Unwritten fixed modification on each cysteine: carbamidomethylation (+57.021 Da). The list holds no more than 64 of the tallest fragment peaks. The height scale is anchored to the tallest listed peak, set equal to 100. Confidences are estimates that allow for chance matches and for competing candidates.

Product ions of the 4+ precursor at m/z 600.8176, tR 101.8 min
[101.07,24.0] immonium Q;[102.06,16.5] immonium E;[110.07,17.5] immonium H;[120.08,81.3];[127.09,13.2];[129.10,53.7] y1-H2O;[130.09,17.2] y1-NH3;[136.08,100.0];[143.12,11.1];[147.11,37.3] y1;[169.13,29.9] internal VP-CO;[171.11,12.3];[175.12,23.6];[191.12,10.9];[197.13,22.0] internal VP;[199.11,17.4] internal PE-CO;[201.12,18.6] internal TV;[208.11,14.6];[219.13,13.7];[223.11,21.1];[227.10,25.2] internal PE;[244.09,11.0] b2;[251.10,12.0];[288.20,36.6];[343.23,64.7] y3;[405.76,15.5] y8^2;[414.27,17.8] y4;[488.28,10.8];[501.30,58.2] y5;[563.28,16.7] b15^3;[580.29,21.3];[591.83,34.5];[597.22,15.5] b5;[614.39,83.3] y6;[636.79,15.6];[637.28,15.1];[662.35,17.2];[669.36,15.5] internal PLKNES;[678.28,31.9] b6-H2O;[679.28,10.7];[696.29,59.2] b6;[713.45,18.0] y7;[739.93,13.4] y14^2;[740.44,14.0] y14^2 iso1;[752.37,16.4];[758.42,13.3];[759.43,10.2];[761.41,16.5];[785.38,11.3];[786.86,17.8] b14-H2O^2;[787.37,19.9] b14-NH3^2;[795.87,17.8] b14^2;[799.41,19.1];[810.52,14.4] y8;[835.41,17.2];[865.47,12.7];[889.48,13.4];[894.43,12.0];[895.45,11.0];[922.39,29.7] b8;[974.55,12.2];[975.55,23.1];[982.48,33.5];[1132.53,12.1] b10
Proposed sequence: DQDHTVPEPLKNESPVISAPVK
How sure: 0.99
Alternatives: n/a
Modifications: none | Intensity explained: 54% | Bond coverage: 12 of 21 | Taxon: Homo sapiens

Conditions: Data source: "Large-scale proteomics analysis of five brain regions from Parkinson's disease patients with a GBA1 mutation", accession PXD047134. Sampled organism(s): Homo sapiens. Sample details: material: brain tissue; clinical group: idiopathic Parkinson's disease. The digesting enzyme was trypsin. The measurements used Q Exactive HF as the mass spectrometer and HCD for fragmentation.